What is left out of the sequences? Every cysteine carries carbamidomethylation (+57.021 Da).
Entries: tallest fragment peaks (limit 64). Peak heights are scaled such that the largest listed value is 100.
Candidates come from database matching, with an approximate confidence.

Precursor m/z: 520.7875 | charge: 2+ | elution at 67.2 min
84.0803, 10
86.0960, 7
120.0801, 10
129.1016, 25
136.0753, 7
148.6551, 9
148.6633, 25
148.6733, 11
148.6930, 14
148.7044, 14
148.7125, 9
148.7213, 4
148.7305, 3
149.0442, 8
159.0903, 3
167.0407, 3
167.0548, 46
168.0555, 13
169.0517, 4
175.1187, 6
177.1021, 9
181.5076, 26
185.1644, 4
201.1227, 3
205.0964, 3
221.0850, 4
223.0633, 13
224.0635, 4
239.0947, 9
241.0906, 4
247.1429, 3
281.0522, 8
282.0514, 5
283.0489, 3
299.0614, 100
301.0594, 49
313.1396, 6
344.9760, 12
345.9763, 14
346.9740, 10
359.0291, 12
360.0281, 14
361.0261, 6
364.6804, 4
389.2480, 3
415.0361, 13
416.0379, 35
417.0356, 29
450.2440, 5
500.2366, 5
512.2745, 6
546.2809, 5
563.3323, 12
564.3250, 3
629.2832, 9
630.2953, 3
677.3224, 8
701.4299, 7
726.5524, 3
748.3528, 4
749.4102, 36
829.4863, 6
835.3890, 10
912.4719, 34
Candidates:
1. KYWLQFR: 99%
Modified residues: none; Chemical formula: C52H73N13O10; Monoisotopic mass: 1039.5603 Da; Mass error: +0.1 ppm; Share of listed intensity explained: 17%; Bond coverage: 5 of 6; Source protein: Putative phospholipase B-like 2 (PLBD2, Q8NHP8); Protein's organism: Homo sapiens; Measured neutral mass: 1039.560 Da; Order not shown by the fragments: Q5-F6
Marked peaks:
m/z 84.0803: immonium K-NH3
m/z 86.0960: immonium L/I
m/z 120.0801: immonium F
m/z 136.0753: immonium Y
m/z 159.0903: immonium W
m/z 175.1187: y1
m/z 450.2440: y3
m/z 512.2745: precursor-NH3 2+
m/z 563.3323: y4
m/z 749.4102: y5
m/z 912.4719: y6

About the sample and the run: The specimen is from Homo sapiens. The sample: strain: HEK293T; material: cells; genotype: overexpression of FLAG-tagged LARS; extract: anti-FLAG affinity purification, in-gel digest of LARS band. Peptides were produced with trypsin as the protease. Acquired on Orbitrap Eclipse.